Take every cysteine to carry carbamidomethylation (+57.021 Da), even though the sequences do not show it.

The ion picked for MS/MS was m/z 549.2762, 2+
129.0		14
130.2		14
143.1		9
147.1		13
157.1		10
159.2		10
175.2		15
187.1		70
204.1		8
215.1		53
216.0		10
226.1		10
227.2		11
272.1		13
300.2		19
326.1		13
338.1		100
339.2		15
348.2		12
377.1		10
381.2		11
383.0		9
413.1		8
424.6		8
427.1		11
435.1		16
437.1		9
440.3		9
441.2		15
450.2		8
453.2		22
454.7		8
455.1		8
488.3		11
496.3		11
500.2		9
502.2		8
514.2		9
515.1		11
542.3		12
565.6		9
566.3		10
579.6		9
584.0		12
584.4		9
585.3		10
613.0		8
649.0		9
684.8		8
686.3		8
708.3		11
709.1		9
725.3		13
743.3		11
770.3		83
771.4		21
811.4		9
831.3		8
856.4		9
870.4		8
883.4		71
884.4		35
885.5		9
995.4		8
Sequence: TLIWMDYR (very high)
Elemental formula: C51H76N12O13S
Calculated monoisotopic mass: 1096.5376 Da
Error: +0.3 ppm
Bond coverage: 6 of 7
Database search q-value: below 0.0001
From protein: Uncharacterized protein (Tery_3388, Q10Z35)
Position in protein: 15-22
Observed mass: 1096.538 Da
Order not fixed by the main ion series: T1-L2
Fragment annotation: y1-H2O at 157.1; W immonium at 159.2; y1 at 175.2; a2 at 187.1; b2 at 215.1; a3 at 300.2; y2 at 338.1; y3-H2O at 435.1; y3 at 453.2; b4-H2O at 496.3; b4 at 514.2; y4 at 584.4; y5 at 770.3; y5 13C at 771.4; y6 at 883.4; y6 13C at 884.4

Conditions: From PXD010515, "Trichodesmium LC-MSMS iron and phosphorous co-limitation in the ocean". The sample was obtained from Trichodesmium erythraeum IMS101. The peptides come from proteins digested with trypsin. Mass spectrometer used: Orbitrap Fusion. Expect fragment mass errors of up to 0.5 m/z.